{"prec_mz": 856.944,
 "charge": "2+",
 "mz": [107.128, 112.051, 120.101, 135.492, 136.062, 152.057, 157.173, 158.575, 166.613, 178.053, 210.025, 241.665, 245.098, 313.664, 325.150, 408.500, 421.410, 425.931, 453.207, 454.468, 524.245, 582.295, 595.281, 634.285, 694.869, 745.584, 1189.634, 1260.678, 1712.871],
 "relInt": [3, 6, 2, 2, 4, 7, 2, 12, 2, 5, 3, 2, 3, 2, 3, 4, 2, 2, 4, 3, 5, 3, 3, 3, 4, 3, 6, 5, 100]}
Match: [Gln->pyro-Glu]-QAAAQAAAGDSLDKATLK (prob. 60%)
Fragment ions: 1189.634: y12+; 1260.678: y13+; 694.869: y14++; 325.150: b4+; 453.207: b5+; 524.245: b6+; 595.281: b7+; 1712.871: parent+

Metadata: Sample: Escherichia coli. Conditions of this sample: strain: chi1488 (minicell-producing); material: minicells (cell poles); extract: anti-GFP pull-down of MS2-GFP-bound RNA, on-bead tryptic digest. Proteolysis was carried out with trypsin. The instrument in this experiment was Q Exactive Plus. Fragment m/z values are singly charged equivalents where a charge could be assigned, and as recorded otherwise.